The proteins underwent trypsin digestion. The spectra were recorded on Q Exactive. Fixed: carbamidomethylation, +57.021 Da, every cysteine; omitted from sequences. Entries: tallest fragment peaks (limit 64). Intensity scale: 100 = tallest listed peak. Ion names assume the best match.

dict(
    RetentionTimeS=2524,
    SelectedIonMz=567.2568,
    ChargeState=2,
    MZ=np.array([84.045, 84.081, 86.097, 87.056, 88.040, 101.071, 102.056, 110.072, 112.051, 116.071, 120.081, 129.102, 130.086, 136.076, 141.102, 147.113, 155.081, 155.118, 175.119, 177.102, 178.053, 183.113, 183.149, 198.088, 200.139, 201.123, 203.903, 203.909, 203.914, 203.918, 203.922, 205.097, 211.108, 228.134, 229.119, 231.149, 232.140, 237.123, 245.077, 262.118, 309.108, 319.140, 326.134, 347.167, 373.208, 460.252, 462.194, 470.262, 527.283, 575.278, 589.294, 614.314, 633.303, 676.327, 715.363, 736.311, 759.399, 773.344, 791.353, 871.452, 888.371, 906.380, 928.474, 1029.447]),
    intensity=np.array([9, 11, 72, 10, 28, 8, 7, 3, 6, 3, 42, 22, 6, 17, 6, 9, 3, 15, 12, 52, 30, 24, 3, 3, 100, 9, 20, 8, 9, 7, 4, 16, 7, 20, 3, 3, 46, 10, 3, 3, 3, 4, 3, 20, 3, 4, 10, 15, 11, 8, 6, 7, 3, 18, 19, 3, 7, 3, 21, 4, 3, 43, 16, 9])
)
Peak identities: y1 (175.119), y2 (232.140), y3 (347.167), y4 (462.194), y5 (575.278), y6 (676.327), y7 (791.353), y8 (906.380), b2 (228.134), y7-H2O (773.344), y8-H2O (888.371), b2-NH3 (211.108), b3-NH3 (326.134), a1 (87.056), a2 (200.139), int LD-CO (201.123), int LD (229.119), imm L/I (86.097), imm D (88.040)
Likeliest peptide: NLDDTIDDGR, probability 0.99
PTMs: none
Chemical formula: C44H72N14O21
Monoisotopic mass: 1132.4996 Da
Matched intensity: 48%
Cleavages seen: 8 of 9
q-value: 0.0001
Neutral mass: 1132.499 Da